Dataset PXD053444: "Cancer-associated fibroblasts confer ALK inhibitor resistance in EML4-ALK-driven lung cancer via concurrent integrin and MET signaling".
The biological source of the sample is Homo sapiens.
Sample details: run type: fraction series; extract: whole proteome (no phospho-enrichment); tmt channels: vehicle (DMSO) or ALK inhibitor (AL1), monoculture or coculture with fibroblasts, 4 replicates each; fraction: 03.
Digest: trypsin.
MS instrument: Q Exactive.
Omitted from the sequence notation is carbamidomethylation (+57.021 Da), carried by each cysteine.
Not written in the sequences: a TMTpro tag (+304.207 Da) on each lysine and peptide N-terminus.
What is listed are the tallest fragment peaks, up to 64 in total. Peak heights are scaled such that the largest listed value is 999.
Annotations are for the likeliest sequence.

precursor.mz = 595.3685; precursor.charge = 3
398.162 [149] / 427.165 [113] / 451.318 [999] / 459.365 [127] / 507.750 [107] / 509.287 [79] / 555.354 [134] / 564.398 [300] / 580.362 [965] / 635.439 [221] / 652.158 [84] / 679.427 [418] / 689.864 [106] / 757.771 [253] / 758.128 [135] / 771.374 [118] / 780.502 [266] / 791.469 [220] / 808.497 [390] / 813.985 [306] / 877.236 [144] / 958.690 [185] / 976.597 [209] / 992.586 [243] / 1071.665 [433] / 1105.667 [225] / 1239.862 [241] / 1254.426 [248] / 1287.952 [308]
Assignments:
* 451.318 = y1 +K
* 580.362 = y2 +E
* 679.427 = y3 +V
* 976.597 = y6 +PSL
* 808.497 = b4
* 992.586 = b6 +PS
* 1105.667 = b7 +L
* 1071.665 = y7-H2O
* 791.469 = b4-NH3
* 780.502 = a4
Peptide call: RSFIPSLVEK
Match probability: 99%
Next best: nothing close
Modifications: only the fixed ones
Chemical formula: C70[13C]14H140N16[15N]4O21
Calculated monoisotopic mass: 1783.0853 Da
Precursor error: -0.9 ppm
Matched intensity: 57%
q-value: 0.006
Source protein: Ribosome biogenesis protein BOP1 (BOP1, Q14137)
Position in protein: 244-253